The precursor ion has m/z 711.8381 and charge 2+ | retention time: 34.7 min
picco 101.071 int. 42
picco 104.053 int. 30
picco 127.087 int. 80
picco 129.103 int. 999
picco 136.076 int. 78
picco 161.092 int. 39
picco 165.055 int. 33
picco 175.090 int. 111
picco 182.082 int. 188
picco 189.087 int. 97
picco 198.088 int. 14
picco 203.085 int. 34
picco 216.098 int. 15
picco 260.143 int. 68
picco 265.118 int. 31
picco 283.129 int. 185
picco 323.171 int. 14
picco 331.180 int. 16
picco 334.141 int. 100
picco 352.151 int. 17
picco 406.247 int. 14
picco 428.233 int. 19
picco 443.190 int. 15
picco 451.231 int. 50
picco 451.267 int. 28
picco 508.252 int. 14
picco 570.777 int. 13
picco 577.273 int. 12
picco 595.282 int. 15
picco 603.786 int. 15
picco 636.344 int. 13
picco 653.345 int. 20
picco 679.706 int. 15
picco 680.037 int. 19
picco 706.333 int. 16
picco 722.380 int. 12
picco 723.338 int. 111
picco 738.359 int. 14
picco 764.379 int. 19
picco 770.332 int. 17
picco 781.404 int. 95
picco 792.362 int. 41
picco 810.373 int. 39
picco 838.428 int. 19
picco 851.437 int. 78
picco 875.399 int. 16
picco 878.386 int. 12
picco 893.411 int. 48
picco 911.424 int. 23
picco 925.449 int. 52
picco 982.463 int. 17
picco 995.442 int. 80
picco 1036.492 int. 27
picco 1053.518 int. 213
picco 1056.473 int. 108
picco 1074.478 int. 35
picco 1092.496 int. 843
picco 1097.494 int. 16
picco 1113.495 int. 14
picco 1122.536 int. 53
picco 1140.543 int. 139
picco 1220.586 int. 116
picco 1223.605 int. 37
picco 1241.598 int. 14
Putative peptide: AMKPPGAQGSQSTY (99%)
Mods: none
Elemental formula: C60H95N17O21S
Mass error: +0.5 ppm
Intensity explained: 59%
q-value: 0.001
Source protein: Cyclin-dependent kinase 2-associated protein 2 (CDK2AP2, O75956)
Neutral mass: 1421.662 Da
What each peak is:
| m/z | ion |
|---|---|
| 101.071 | immonium Q |
| 104.053 | immonium M |
| 136.076 | immonium Y |
| 161.092 | ST-CO internal |
| 175.090 | a2 |
| 182.082 | y1 |
| 189.087 | ST internal |
| 198.088 | SQ-H2O internal |
| 203.085 | b2 |
| 216.098 | SQ internal |
| 260.143 | MK internal |
| 265.118 | y2-H2O |
| 283.129 | y2 |
| 323.171 | PPGA internal |
| 331.180 | b3 |
| 352.151 | y3-H2O |
| 428.233 | b4 |
| 451.231 | PPGAQ internal |
| 508.252 | PPGAQG internal |
| 570.777 | b12²⁺ |
| 653.345 | b7 |
| 764.379 | b8-NH3 |
| 770.332 | y7 |
| 781.404 | b8 |
| 838.428 | b9 |
| 925.449 | b10 |
| 995.442 | y10 |
| 1036.492 | b11-NH3 |
| 1053.518 | b11 |
| 1074.478 | y11-H2O |
| 1092.496 | y11 |
| 1122.536 | b12-H2O |
| 1140.543 | b12 |
| 1220.586 | y12 |
| 1241.598 | b13 |

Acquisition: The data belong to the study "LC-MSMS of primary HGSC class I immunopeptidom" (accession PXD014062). Organism of origin: Homo sapiens. Sample details: material: ovarian tumor tissue; clinical group: high-grade serous ovarian carcinoma; extract: MHC class I immunoprecipitated peptides (W6/32). Digestion protocol: none (no protease). Measured on Q Exactive HF.